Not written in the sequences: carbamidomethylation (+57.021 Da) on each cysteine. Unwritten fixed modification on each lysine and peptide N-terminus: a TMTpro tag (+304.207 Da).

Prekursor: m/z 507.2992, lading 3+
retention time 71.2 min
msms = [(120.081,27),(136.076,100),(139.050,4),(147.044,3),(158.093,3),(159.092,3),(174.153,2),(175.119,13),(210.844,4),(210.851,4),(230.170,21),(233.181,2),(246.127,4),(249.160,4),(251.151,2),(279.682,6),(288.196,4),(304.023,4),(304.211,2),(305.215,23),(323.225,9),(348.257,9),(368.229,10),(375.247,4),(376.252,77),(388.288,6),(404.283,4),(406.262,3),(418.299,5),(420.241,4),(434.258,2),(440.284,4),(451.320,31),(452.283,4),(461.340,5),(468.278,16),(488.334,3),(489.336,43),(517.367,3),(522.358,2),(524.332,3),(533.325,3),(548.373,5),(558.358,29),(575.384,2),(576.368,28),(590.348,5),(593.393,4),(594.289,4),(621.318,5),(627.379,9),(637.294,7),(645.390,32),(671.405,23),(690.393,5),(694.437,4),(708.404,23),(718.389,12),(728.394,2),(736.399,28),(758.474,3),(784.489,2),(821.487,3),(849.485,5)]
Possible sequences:
* ALSCLYGK | high, 99%
Theoretical neutral mass: 1518.8725 Da | Mass error: +2.1 ppm | Cleavages seen: 6 of 7 | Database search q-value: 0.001 | Precursor neutral mass: 1518.876 Da
Identified fragments: 451.320 = y1 | 671.405 = y3 | 784.489 = y4 | 376.252 = b1 | 489.336 = b2 | 576.368 = b3 | 736.399 = b4 | 849.485 = b5 | 558.358 = b3-18 | 718.389 = b4-18 | 348.257 = a1 | 461.340 = a2 | 548.373 = a3 | 708.404 = a4 | 821.487 = a5 | 136.076 = Y immonium | 305.215 = whole tag

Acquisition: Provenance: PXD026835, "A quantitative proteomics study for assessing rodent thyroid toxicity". The sample was sourced from Rattus norvegicus. Sample conditions: strain: Wistar (RjHan:WI), male; material: liver; fraction: 1. Cleavage enzyme: trypsin. Precursors were fragmented using HCD; instrument: Q Exactive HF.